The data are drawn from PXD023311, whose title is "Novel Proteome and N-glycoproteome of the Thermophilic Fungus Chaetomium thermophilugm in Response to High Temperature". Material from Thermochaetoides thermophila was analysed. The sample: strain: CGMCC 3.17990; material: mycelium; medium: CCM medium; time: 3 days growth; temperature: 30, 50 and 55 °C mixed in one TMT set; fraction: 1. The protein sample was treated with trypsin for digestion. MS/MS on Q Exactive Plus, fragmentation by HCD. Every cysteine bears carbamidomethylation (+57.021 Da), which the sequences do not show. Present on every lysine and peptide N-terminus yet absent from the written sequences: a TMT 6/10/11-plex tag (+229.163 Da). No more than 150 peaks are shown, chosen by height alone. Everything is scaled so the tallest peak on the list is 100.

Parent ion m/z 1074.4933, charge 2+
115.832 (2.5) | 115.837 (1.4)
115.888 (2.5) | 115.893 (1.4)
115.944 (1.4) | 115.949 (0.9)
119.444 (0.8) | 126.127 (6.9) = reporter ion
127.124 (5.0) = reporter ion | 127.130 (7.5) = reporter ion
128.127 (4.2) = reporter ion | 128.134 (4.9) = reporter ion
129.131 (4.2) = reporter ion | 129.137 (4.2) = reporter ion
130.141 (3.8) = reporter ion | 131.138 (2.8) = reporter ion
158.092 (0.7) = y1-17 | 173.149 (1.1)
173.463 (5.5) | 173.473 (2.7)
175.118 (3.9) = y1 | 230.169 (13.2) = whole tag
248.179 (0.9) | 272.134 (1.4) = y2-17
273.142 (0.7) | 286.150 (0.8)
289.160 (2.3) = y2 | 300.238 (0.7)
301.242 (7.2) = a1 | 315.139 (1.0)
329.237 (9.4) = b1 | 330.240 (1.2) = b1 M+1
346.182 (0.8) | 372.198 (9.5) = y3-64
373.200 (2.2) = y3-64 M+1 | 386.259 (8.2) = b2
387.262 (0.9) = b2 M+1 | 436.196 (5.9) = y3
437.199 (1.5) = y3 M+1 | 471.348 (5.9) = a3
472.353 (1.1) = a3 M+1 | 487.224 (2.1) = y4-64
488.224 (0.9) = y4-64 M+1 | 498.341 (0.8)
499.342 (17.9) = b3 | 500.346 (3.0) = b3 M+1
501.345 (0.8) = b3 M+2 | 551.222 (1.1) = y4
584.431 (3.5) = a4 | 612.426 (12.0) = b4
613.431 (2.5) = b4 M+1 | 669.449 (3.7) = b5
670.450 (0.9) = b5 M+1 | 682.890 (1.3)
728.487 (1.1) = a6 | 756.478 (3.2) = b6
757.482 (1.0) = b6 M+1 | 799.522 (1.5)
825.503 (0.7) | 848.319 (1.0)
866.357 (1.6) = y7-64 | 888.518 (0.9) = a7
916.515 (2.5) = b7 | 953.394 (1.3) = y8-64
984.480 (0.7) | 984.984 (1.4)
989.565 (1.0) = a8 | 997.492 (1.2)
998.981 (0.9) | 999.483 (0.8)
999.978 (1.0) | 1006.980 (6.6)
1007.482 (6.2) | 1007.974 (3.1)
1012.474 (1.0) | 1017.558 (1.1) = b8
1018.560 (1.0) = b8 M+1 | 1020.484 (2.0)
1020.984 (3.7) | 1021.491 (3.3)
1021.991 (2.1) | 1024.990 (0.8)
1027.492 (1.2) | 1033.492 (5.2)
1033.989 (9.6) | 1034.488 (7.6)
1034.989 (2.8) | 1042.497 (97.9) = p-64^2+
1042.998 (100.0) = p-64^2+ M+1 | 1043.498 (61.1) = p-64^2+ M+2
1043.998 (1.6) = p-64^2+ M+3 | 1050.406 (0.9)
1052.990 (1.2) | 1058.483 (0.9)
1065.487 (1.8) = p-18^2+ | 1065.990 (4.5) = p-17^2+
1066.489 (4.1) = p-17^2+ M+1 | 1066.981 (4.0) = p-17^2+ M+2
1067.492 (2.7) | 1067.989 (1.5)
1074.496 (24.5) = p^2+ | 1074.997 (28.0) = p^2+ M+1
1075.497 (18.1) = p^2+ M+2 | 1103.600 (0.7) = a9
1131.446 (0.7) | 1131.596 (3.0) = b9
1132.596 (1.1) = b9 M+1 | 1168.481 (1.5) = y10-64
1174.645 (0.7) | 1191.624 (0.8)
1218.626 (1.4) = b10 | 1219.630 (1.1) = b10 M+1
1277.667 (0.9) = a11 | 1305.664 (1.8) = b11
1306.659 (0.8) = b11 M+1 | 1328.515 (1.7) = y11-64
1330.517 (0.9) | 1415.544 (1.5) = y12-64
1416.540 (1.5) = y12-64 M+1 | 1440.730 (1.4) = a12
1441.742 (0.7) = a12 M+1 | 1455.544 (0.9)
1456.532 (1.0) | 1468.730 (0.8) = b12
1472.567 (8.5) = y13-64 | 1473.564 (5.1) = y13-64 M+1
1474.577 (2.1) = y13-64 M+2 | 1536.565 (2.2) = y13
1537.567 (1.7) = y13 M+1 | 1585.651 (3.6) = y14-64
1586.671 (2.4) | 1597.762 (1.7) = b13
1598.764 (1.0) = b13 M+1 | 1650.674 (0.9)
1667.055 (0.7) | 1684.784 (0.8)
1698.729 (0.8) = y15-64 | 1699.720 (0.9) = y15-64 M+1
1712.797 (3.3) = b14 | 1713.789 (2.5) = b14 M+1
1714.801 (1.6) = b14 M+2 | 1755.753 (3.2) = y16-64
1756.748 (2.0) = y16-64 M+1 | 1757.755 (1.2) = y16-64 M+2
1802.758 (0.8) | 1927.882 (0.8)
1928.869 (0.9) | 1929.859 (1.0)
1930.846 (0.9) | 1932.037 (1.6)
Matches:
* VGLIGSCTNSSYEDM[+15.9949]NR [0.99]
Mods: oxidation on M15
Calculated mass: 2146.9826 Da
Error: -4.9 ppm
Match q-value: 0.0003
Order not fixed by the main ion series: none